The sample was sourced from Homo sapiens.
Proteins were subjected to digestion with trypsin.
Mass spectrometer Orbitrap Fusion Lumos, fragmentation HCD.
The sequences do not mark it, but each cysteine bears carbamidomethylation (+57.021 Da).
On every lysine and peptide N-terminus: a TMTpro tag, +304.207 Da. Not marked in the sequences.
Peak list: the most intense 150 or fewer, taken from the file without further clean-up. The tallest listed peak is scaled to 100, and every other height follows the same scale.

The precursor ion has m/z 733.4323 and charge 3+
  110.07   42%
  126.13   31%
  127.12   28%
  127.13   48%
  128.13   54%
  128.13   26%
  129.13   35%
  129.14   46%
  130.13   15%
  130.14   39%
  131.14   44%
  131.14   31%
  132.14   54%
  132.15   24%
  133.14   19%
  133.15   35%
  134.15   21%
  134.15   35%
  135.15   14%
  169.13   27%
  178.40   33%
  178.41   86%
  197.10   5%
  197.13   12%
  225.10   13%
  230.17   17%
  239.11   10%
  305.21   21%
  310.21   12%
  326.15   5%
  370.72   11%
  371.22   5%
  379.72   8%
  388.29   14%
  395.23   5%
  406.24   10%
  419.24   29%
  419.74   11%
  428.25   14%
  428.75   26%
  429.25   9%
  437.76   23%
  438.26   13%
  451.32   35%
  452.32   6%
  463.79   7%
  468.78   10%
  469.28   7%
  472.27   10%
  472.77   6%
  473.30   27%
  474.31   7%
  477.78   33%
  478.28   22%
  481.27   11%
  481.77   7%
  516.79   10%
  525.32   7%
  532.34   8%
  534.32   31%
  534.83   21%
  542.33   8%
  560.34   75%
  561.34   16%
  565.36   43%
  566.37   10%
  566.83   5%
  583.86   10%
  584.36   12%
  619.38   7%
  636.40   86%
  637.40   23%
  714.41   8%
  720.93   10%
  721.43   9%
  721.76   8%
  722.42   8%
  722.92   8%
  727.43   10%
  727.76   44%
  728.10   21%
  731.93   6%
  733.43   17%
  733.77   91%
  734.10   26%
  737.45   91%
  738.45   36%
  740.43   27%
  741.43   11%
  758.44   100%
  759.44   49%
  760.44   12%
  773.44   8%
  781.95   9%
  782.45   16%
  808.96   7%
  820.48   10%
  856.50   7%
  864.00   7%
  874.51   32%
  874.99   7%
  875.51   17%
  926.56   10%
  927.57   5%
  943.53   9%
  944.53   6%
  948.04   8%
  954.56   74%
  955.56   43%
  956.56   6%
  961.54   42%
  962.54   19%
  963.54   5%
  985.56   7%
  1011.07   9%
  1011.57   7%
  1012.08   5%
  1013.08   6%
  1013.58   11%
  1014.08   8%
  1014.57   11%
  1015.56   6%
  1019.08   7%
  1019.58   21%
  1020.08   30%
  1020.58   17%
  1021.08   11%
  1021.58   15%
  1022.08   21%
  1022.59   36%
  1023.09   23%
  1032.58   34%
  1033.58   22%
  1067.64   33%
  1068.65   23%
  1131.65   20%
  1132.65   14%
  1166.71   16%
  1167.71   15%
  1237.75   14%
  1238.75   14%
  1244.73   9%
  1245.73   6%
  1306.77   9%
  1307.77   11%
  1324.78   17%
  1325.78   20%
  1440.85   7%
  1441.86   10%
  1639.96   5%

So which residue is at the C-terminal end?
K (lysine).

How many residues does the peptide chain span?
It has 16 residues.

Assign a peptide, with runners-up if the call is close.
PASPTPVIVASHTANK, 0.99

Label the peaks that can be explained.
110.07 -> immonium H, 126.13 -> reporter, 127.12 -> reporter, 127.13 -> reporter, 128.13 -> reporter, 128.13 -> reporter, 129.13 -> reporter, 129.14 -> reporter, 130.13 -> reporter, 130.14 -> reporter, 131.14 -> reporter, 131.14 -> reporter, 132.14 -> reporter, 132.15 -> reporter, 133.14 -> reporter, 133.15 -> reporter, 134.15 -> reporter, 134.15 -> reporter, 135.15 -> reporter, 169.13 -> PV-CO internal, 197.10 -> SH-CO internal, 197.13 -> PV internal, 225.10 -> SH internal, 239.11 -> HT internal, 305.21 -> intact tag, 310.21 -> PVI internal, 326.15 -> SHT internal, 395.23 -> PTPV internal, 428.75 -> y(5)-H2O++, 429.25 -> y(5)-H2O++ isotope, 437.76 -> y(5)++, 438.26 -> y(5)++ isotope, 451.32 -> y(1), 452.32 -> y(1) isotope, 472.27 -> y(6)-H2O++, 472.77 -> y(6)-H2O++ isotope, 473.30 -> b(2), 474.31 -> b(2) isotope, 481.27 -> y(6)++, 481.77 -> y(6)++ isotope, 516.79 -> y(7)++, 532.34 -> a(3), 542.33 -> b(3)-H2O, 560.34 -> b(3), 561.34 -> b(3) isotope, 565.36 -> y(2), 566.37 -> y(2) isotope, 619.38 -> y(3)-NH3, 636.40 -> y(3), 637.40 -> y(3) isotope, 720.93 -> y(11)++, 721.43 -> y(11)++ isotope, 722.42 -> b(12)-H2O++, 722.92 -> b(12)-H2O++ isotope, 727.43 -> precursor-H2O+++, 727.76 -> precursor-NH3+++, 728.10 -> precursor-NH3+++ isotope, 733.43 -> precursor+++, 737.45 -> y(4), 738.45 -> y(4) isotope, 740.43 -> b(5)-H2O, 741.43 -> b(5)-H2O isotope, 758.44 -> b(5), 759.44 -> b(5) isotope, 760.44 -> b(5) 2nd isotope, 781.95 -> b(13)++, 782.45 -> b(13)++ isotope, 856.50 -> y(5)-H2O, 874.51 -> y(5), 875.51 -> y(5) isotope, 926.56 -> a(7), 927.57 -> a(7) isotope, 943.53 -> y(6)-H2O, 944.53 -> y(6)-H2O isotope, 954.56 -> b(7), 955.56 -> b(7) isotope, 956.56 -> b(7) 2nd isotope, 961.54 -> y(6), 962.54 -> y(6) isotope, 963.54 -> y(6) 2nd isotope, 1014.57 -> y(7)-H2O, 1032.58 -> y(7), 1033.58 -> y(7) isotope, 1067.64 -> b(8), 1068.65 -> b(8) isotope, 1131.65 -> y(8), 1132.65 -> y(8) isotope, 1166.71 -> b(9), 1167.71 -> b(9) isotope, 1237.75 -> b(10), 1238.75 -> b(10) isotope, 1244.73 -> y(9), 1245.73 -> y(9) isotope, 1306.77 -> b(11)-H2O, 1307.77 -> b(11)-H2O isotope, 1324.78 -> b(11), 1325.78 -> y(10)-H2O, 1440.85 -> y(11), 1441.86 -> y(11) isotope

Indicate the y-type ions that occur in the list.
y1, y2, y3, y4, y5, y6, y7, y8, y9 and y11.

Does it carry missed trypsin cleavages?
Zero missed sites.

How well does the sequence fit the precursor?
Theoretical m/z 733.4311; mass error +1.6 ppm.

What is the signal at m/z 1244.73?
The peak at m/z 1244.73 comes from y(9), that is, the last 9 residues (IVASHTANK), charge 1+.